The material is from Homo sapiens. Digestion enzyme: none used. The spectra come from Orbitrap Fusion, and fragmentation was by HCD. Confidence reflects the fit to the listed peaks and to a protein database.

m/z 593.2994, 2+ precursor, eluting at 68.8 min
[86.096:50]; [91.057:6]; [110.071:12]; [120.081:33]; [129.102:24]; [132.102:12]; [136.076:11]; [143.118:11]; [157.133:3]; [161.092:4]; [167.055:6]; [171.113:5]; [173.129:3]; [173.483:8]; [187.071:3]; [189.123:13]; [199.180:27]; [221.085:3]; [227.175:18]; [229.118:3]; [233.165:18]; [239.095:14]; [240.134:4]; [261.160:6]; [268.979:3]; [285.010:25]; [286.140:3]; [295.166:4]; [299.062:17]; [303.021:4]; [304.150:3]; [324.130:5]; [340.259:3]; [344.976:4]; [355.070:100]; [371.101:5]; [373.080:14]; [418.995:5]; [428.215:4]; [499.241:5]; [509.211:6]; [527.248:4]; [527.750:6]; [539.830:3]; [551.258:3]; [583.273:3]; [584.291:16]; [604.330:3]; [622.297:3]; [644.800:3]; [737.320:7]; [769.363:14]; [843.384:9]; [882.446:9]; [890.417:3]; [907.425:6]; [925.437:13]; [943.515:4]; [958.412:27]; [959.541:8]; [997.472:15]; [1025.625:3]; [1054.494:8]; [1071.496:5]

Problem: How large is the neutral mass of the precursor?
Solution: First m/z − 1.00728, then × 2: 1184.584 Da.

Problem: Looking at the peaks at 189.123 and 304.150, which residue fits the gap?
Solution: The peaks are 115.027 apart, matching aspartate (D) with residue mass 115.027.

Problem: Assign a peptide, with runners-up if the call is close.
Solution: FLGEHGQLDGL
Probability correct: 99%
Not ruled out: -

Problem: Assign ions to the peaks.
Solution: {"86.10": "immonium L/I", "110.07": "immonium H", "120.08": "immonium F", "132.10": "y1", "171.11": "y2-H2O", "189.12": "y2", "233.17": "a2", "261.16": "b2", "286.14": "y3-H2O", "304.15": "y3", "324.13": "int. GEH", "499.24": "b9^2", "527.75": "b10^2", "769.36": "b7", "882.45": "b8", "907.43": "y9-H2O", "925.44": "y9", "997.47": "b9", "1054.49": "b10"}
Apparently also in the isolation window: ILLLEKDVTAA (2+), giving y2 161.09, b2 227.18, b3 340.26, y6 604.33, y9 959.54, b9 1025.63